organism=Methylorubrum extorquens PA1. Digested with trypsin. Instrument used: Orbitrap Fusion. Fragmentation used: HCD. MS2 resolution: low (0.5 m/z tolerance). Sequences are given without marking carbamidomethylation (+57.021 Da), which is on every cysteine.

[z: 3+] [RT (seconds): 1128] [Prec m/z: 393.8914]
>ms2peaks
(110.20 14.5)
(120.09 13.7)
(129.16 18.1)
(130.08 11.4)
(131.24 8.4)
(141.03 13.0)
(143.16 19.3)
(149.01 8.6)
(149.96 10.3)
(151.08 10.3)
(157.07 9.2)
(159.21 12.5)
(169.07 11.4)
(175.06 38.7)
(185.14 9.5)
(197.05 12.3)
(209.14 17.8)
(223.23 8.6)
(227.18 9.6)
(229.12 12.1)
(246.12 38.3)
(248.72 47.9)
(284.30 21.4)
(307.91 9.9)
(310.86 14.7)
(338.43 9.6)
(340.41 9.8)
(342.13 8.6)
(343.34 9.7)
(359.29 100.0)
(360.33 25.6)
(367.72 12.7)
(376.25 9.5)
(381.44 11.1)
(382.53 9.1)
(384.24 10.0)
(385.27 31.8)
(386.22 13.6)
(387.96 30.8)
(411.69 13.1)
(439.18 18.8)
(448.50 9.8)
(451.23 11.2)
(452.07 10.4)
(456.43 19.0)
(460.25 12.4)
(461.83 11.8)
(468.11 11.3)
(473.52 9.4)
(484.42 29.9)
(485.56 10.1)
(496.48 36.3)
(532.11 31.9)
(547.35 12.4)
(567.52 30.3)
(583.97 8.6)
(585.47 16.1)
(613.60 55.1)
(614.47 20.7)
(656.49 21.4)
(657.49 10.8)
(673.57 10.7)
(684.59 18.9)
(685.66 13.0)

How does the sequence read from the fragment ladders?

The uncharged mass of the precursor at m/z 393.8914 (3+) is 1178.652 Da.

Reading the y ions from the C-terminus, with water plus a proton (19.018) as the start:
y1 175.06: +156.04 = R
y2 246.12: +71.06 = A
y3 359.29: +113.17 = L/I
y4 496.48: +137.19 = H
y5 567.52: +71.04 = A
Spacing between the final y ion and MH+: 612.14 = unidentified residues

b series | from N-terminus | start H+ (1.007):
b? 385.27: +384.26 = unidentified residues
b? 484.42: +99.15 = V
b? 613.60: +129.18 = E
b? 684.59: +70.99 = A

Partial sequence: {384.26}VEAHLAR. Leu and Ile weigh the same, so both are written L.

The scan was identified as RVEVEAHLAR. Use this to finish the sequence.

- RVE: calculated 384.212, observed 384.26
Total: 1178.652 Da calculated, 1178.652 Da from the precursor.

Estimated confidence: 99%
Fragment assignments: 175.06: y1+, 246.12: y2+, 359.29: y3+, 496.48: y4+, 248.72: y4++, 567.52: y5+, 284.30: y5++, 385.27: b3+, 484.42: b4+, 613.60: b5+, 684.59: b6+, 411.69: b7++, 468.11: b8++, 387.96: p-H2O+++, 110.20: imm(H), 360.33: y3+ isotope, 485.56: b4+ isotope, 614.47: b5+ isotope